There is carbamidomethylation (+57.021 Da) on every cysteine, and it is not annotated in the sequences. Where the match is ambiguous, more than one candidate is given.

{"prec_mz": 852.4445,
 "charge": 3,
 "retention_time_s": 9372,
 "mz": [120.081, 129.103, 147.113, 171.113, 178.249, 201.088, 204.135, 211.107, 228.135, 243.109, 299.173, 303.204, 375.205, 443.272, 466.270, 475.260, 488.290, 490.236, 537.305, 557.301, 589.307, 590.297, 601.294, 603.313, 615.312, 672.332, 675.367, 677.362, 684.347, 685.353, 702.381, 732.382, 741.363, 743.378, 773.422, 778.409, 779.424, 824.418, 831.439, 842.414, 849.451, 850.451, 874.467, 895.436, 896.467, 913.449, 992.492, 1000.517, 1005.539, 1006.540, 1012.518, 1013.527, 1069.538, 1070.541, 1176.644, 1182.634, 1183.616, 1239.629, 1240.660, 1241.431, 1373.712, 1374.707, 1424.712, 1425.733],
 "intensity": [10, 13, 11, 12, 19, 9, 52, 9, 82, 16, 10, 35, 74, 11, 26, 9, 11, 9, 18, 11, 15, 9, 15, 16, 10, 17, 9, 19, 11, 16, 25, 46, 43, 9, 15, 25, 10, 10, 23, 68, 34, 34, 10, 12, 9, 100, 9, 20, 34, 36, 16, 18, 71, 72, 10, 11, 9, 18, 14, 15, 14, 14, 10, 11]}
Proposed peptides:
#1 LNFIDVATGSLGQGLGVATGM(ox)AYVGK, 99%
Bonds covered: 19 of 25 | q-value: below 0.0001 | Source protein: transketolase (tkt-1, O17759) | Residues: 111-136 | Species: Caenorhabditis elegans | Precursor neutral mass: 2554.312 Da | Order not fixed by the main ion series: L1-N2, G9-G14
Annotated peaks: 120.081 [F immonium] | 129.103 [y1-18] | 147.113 [y1] | 171.113 [internal VA] | 204.135 [y2] | 211.107 [b2-17] | 228.135 [b2] | 243.109 [internal GQG] | 299.173 [internal LGQ] | 303.204 [y3] | 375.205 [b3] | 466.270 [y4] | 475.260 [internal FIDV] | 488.290 [b4] | 537.305 [y5] | 603.313 [b5] | 677.362 [y7-64] | 684.347 [y6] | 685.353 [b6-17] | 702.381 [b6] | 741.363 [y7] | 773.422 [b7] | 778.409 [y8-64] | 842.414 [y8] | 849.451 [y9-64] | 850.451 [y9-64+i] | 874.467 [b8] | 895.436 [y9-18] | 913.449 [y9] | 1000.517 [b10-18] | 1005.539 [y11-64] | 1006.540 [y11-64+i] | 1012.518 [y10] | 1013.527 [y10+i] | 1069.538 [y11] | 1070.541 [y11+i] | 1182.634 [y12] | 1373.712 [b14] | 1374.707 [b14+i]

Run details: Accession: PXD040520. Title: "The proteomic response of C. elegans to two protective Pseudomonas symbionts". Sampled organism(s): Caenorhabditis elegans. Sample conditions: material: whole body; genotype: wild type; treatment: Escherichia coli OP50 (control); time: 12 h post L4 (young adult); medium: peptone-free medium plates. Proteolysis was carried out with trypsin. Fragmentation was carried out by HCD, with Orbitrap Fusion Lumos as the instrument.